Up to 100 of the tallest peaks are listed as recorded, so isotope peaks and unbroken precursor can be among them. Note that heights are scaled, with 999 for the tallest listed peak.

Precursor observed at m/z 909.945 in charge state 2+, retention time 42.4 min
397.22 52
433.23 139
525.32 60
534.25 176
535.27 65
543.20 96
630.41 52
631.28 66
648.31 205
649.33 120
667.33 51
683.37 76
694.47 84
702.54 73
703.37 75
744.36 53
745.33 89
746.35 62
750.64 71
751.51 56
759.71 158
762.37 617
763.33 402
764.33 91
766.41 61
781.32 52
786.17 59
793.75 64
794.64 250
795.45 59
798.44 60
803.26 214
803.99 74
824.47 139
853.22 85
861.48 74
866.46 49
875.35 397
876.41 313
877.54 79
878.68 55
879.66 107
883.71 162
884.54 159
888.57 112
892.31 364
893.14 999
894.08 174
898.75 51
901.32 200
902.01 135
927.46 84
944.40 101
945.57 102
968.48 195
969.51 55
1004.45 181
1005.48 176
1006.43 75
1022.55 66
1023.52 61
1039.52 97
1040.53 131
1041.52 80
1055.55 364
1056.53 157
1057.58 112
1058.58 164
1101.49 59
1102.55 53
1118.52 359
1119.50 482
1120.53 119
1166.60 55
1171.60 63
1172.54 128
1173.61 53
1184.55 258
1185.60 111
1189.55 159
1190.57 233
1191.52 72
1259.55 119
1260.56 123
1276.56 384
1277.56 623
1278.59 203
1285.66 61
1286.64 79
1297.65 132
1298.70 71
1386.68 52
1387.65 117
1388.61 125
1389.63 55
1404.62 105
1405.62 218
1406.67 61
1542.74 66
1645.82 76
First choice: TLSLQSANEINNTEER
Reliability: very high, 99%
Other candidates: -
PTMs: none; Elemental formula: C73H123N23O31; Calculated monoisotopic mass: 1817.8755 Da; Intensity explained: 30%; Cleavages seen: 10 of 15; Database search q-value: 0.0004; Protein: Flagellin (fliC, Q18CX7); Taxon: Clostridioides difficile
Matched peaks:
762.37,y6
875.35,y7
1276.56,y11
1118.52,y9
648.31,y5
1004.45,y8
534.25,y4
1189.55,y10
433.23,y3
1040.53,b10-NH3
1172.54,y10-NH3
1259.55,y11-NH3
1057.58,b10
1404.62,y12
944.40,b9
1039.52,b10-H2O
543.20,b5
745.33,y6-NH3
927.46,b9-NH3
1041.52,b10-NH3 iso1
683.37,b7-H2O
631.28,y5-NH3
535.27,y4 iso1
1285.66,b12
525.32,b5-H2O
798.44,b8-NH3
1101.49,y9-NH3
744.36,y6-H2O
1173.61,y10-NH3 iso1
1102.55,y9-NH3 iso1
397.22,b4-H2O

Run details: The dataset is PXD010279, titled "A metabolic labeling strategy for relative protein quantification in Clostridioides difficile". Organism(s): Clostridioides difficile 630. Sample conditions: strain: 630Δerm; material: cells; extract: cytosolic protein fraction; medium: brain heart infusion (BHI) complex medium; time: early stationary phase; internal standard: 15N-labelled cells grown on 15N-CDCM. Proteolysis: trypsin. Which instrument and fragmentation? LTQ Orbitrap Velos and CID. The fragment scans are low resolution (about ±0.5 m/z).